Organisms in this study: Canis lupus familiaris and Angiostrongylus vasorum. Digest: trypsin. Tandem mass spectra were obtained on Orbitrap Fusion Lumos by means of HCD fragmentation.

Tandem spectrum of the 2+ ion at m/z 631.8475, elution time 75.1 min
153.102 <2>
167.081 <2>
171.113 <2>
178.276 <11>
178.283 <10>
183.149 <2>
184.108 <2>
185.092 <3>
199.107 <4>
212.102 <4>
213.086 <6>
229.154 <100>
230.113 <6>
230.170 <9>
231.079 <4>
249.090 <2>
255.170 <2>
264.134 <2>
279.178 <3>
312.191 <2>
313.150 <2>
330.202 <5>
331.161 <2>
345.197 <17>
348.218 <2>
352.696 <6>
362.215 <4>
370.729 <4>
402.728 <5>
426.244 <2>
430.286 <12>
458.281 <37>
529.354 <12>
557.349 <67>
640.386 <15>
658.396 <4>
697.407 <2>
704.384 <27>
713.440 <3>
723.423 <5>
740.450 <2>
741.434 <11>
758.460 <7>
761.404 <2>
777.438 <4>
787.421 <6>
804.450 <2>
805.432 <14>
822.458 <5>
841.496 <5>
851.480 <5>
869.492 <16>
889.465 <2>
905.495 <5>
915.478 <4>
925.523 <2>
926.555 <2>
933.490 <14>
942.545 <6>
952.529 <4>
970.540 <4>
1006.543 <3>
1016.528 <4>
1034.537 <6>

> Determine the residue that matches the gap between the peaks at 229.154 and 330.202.
The gap amounts to 101.048; the matching residue is threonine (T) at residue mass 101.048.

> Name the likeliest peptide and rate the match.
(tmt)-DIVM(ox)TQTPL - 0.99

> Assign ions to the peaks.
ion	m/z
y2	229.154
y3	330.202
b1	345.197
b2	458.281
b3	557.349
b4	704.384
b5	805.432
b6	933.490
b7	1034.537
y3-18	312.191
b4-64	640.386
b5-64	741.434
b5-18	787.421
b6-64	869.492
b6-18	915.478
b7-64	970.540
b7-18	1016.528
a2	430.286
a3	529.354
a5	777.438
a6	905.495
a7	1006.543
int. TP-28	171.113
int. TP	199.107
int. TQ-18	212.102
int. TQ	230.113
int. M(ox)T-18	231.079
int. M(ox)T	249.090
int. TQT-18	313.150
int. TQT	331.161
cleaved tag	230.170

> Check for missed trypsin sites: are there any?
No missed sites.

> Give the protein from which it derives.
Ig kappa chain V region GOM (P01618, Canis lupus), residues 1 to 9; it is shared, with other genes numbering 13.

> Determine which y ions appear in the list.
y2 and y3.

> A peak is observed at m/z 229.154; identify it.
That peak, m/z 229.154, is y2: the last 2 residues (PL), charge 1+.